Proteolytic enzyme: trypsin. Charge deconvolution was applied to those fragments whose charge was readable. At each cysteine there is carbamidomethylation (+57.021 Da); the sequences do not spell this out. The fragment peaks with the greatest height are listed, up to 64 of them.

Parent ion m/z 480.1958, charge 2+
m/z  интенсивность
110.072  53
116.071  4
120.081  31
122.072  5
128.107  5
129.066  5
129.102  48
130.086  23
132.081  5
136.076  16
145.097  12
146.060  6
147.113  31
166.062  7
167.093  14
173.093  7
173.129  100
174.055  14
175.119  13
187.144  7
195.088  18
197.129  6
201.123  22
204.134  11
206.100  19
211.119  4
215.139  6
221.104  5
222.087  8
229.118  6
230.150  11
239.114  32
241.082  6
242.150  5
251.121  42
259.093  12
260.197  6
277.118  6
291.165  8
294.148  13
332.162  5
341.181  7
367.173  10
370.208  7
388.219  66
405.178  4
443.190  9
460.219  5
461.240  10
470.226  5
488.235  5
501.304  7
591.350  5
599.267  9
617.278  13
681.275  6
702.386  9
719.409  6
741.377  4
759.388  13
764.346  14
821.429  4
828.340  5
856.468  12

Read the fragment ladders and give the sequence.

Charge 2+ and m/z 480.1958 put the neutral mass of the precursor at 958.377 Da.

Take water plus a proton (19.018) as the start and read the y series from the C-terminus:
y1 147.113: +128.095 = K
y2 294.148: +147.035 = M(+15.99)
y? 681.275: +387.127 = a stretch that the mass alone does not identify
y? 828.340: +147.065 = F
What remains between the final y ion and the whole peptide (MH+)? 131.04 = M

From these steps alone: MF<gap 387.127>M[Oxidation]K.

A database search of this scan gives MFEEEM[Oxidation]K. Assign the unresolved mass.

387.127: EEE, 387.128 by calculation
Calculated mass 958.378 Da; observed 958.377 Da.

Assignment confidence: confident
Marked peaks: [(120.081, "F immonium"), (129.102, "y1-H2O+"), (130.086, "y1-NH3+"), (147.113, "y1+"), (230.150, "y2-CH4SO+"), (251.121, "a2+"), (277.118, "y2-NH3+"), (294.148, "y2+"), (405.178, "y3-H2O+"), (488.235, "y4-CH4SO+"), (617.278, "y5-CH4SO+"), (681.275, "y5+"), (764.346, "y6-CH4SO+"), (828.340, "y6+")]